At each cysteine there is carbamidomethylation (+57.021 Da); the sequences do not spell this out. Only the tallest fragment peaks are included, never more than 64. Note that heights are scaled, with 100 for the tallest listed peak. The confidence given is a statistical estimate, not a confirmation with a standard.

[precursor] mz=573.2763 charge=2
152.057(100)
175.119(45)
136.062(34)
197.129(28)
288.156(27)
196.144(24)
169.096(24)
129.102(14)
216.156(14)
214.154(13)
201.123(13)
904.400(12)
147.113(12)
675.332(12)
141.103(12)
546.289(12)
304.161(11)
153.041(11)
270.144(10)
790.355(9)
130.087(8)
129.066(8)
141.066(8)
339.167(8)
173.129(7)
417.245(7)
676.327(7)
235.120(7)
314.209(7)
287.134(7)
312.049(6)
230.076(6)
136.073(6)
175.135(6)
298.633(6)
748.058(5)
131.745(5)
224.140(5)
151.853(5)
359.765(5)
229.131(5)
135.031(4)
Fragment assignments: y1 (175.12); a2 (214.15); y7 (904.40); y5 (675.33); y4 (546.29); y2 (304.16); y6 (790.36); b3-NH3 (339.17); y3 (417.25); y2-NH3 (287.13); b2-H2O (224.14)
Shortlist:
* QLNDEELER (0.99)
PTMs: none; Formula: C46H76N14O20; Calculated mass: 1144.5360 Da; Precursor mass error: +1.8 ppm; Intensity explained: 24%; Backbone bonds with an ion: 7 of 8; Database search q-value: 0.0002; Neutral mass: 1144.538 Da; Residues whose order the peaks leave open: Q1-L2

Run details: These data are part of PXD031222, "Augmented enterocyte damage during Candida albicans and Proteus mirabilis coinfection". Organisms in this study: Candida albicans and Proteus mirabilis HI4320. Conditions of this sample: strain: HI4320; medium: KBM cell culture medium; treatment: none (unconditioned medium); time: 5 h. Digestion of the proteins employed trypsin. Measurements were performed with Q Exactive HF as the instrument.